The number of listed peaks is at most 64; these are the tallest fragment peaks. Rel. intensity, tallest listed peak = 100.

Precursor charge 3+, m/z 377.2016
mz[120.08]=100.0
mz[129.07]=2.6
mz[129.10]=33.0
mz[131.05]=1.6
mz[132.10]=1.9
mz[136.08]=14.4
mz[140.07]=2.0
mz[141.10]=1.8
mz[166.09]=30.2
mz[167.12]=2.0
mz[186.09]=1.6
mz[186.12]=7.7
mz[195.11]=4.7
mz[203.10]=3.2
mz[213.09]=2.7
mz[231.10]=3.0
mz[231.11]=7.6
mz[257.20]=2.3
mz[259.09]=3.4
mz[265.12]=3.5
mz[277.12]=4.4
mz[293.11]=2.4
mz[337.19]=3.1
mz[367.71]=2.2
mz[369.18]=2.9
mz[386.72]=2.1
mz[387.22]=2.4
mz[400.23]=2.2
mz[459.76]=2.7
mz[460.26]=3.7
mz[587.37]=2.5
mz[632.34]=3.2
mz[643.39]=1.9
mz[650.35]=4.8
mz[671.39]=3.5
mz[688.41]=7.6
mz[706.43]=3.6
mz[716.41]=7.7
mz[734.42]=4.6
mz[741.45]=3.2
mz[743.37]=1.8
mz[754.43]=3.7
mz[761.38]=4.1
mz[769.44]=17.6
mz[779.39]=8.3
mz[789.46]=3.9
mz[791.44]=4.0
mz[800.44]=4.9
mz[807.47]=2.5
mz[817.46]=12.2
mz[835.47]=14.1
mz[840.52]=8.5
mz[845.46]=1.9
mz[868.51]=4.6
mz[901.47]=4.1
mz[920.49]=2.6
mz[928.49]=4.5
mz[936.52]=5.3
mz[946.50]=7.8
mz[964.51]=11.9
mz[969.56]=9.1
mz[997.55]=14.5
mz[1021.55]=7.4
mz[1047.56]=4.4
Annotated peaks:
120.08 → imm. F
166.09 → y1
136.08 → imm. Y
835.47 → b7
817.46 → b7-H2O
964.51 → b8
946.50 → b8-H2O
186.12 → b2
716.41 → b6-H2O
936.52 → a8
734.42 → b6
277.12 → y2-H2O
706.43 → a6
265.12 → internal-YE-CO
203.10 → internal-ET-CO
231.10 → internal-ET
213.09 → internal-ET-H2O
807.47 → a7
587.37 → b5-H2O
293.11 → internal-YE
257.20 → internal-KK
367.71 → b6++
Peptide call: GKKKYETEF [very strong, 99%]
Modified residues: none
Formula: C52H80N12O16
Matched intensity: 54%
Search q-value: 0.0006
Protein: Sodium-coupled neutral amino acid symporter 2 (SLC38A2, Q96QD8)
Position in protein: 58-66
Taxon: Homo sapiens
Residues the ladder does not order: G1-K2, K3-E6

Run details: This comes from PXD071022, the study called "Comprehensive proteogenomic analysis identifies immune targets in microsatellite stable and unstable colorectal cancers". The sample was obtained from Homo sapiens. Sample details: material: primary tumor tissue (colon); clinical group: colorectal adenocarcinoma; extract: HLA class I peptides (W6/32 immunoprecipitation). Data were acquired on peptides that had not been treated with a protease. The data come from Orbitrap Ascend.